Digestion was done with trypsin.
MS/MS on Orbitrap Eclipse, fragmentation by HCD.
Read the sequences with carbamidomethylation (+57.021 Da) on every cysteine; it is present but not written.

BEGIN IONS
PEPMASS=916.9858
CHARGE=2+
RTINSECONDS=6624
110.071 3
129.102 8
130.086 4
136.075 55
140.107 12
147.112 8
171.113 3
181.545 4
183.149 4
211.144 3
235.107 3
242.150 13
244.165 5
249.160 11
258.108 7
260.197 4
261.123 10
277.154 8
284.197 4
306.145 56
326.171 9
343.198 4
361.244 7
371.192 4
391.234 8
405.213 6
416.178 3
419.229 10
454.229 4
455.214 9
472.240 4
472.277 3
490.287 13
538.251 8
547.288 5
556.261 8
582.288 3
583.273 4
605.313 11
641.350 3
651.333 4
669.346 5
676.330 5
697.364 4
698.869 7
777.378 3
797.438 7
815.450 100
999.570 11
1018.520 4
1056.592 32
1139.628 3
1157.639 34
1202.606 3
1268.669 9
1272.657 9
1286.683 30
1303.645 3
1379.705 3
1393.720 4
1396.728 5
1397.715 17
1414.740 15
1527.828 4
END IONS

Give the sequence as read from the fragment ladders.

The precursor, m/z 916.9858 with charge state 2+, has neutral mass 1831.957 Da.

y ions, from the C-terminus, starting at water plus a proton (19.018):
y1 147.112: +128.094 = K
y2 260.197: +113.085 = L/I
y3 361.244: +101.047 = T
y4 490.287: +129.043 = E
y5 605.313: +115.026 = D
y7 815.450: +210.137 = a gap consistent with L/I + P
y? 999.570: +184.120 = a gap consistent with A + L/I
y? 1056.592: +57.022 = G
y? 1157.639: +101.047 = T
y? 1286.683: +129.044 = E
y? 1414.740: +128.057 = Q
y? 1527.828: +113.088 = L/I
Last y ion to whole peptide (MH+): 305.14 = a gap that this step does not resolve

Beginning at a proton (1.007), read the b ions from the N-terminus:
b? 306.145: +305.138 = a gap that this step does not resolve
b? 419.229: +113.084 = L/I
b? 547.288: +128.059 = Q
b? 676.330: +129.042 = E
b? 777.378: +101.048 = T
b? 1018.520: +241.142 = a gap consistent with L/I + Q

The steps fix [gap 305.138]LQETG[gap 184.120][gap 210.137]DETLK, where a mass stands for residues that they leave open. Mass does not tell L from I, so L stands for either.

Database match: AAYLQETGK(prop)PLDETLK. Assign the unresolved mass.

Gap 305.138 -> AAY (305.138)
Gap 184.120 -> K(prop) (184.121)
Gap 210.137 -> PL (210.137)
Whole peptide: calculated 1831.957 Da, measured 1831.957.

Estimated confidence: strong
Ions assigned: y7 = 815.450 | b3 = 306.145 | imm Y = 136.075 | y10 = 1157.639 | y9 = 1056.592 | y11 = 1286.683 | y12-NH3 = 1397.715 | y12 = 1414.740 | y4 = 490.287 | LQ internal = 242.150 | y5 = 605.313 | YL-CO internal = 249.160 | y8 = 999.570 | b4 = 419.229 | PLDE internal = 455.214 | y11-H2O = 1268.669 | PLD internal = 326.171 | PLDET internal = 556.261 | a4 = 391.234 | y1 = 147.112 | YL internal = 277.154 | y1-H2O = 129.102 | y12-H2O++ = 698.869 | y3 = 361.244 | QE internal = 258.108 | y7-H2O = 797.438 | YLQ internal = 405.213 | b6 = 676.330 | PLDETL internal = 669.346 | y12-H2O = 1396.728 | b5 = 547.288 | LQE internal = 371.192 | b9 = 1018.520 | TGK(prop) internal = 343.198 | y13 = 1527.828 | y2 = 260.197 | LQET internal = 472.240 | y1-NH3 = 130.086 | PL-CO internal = 183.149 | y4-H2O = 472.277 | QETG internal = 416.178 | PL internal = 211.144 | AY internal = 235.107 | b7 = 777.378 | y10-H2O = 1139.628